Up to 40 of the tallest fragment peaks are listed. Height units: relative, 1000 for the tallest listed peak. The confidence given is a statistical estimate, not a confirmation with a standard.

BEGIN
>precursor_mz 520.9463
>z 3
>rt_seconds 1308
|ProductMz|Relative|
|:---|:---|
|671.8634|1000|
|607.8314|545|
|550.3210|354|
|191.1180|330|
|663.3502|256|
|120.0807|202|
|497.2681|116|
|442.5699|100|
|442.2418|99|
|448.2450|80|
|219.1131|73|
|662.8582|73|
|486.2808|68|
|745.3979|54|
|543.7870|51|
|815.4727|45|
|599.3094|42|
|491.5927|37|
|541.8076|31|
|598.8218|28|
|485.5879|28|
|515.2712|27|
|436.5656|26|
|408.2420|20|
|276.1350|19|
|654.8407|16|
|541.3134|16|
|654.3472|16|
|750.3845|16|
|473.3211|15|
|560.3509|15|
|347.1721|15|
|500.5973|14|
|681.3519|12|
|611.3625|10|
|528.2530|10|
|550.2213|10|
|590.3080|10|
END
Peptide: AFQDQRPGTSGLRK (confidence 0.99)
Elemental formula: C66H109N23O21; Bonds covered: 7 of 13
Fragment matches: y12^2 671.8634; y11^2 607.8314; y10^2 550.3210; a2 191.1180; y12-NH3^2 663.3502; imm(F) 120.0807; y13^3 497.2681; y12^3 448.2450; b2 219.1131; y12-H2O^2 662.8582; y13^2 745.3979; y8 815.4727; y10-NH3^2 541.8076; precursor-NH3^3 515.2712; y8^2 408.2420; internal FQ 276.1350; y10-H2O^2 541.3134; y4 473.3211; y5 560.3509; b3 347.1721; internal QDQR 528.2530

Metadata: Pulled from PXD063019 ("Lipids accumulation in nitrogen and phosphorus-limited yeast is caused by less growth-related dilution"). Species listed for the study: Yarrowia lipolytica and Rhodotorula toruloides. Sample details: strain: IFO0880; material: cells; method: label-free data-dependent acquisition, Orbitrap Fusion Lumos. Peptides were generated by digestion with trypsin. Fragmentation: HCD.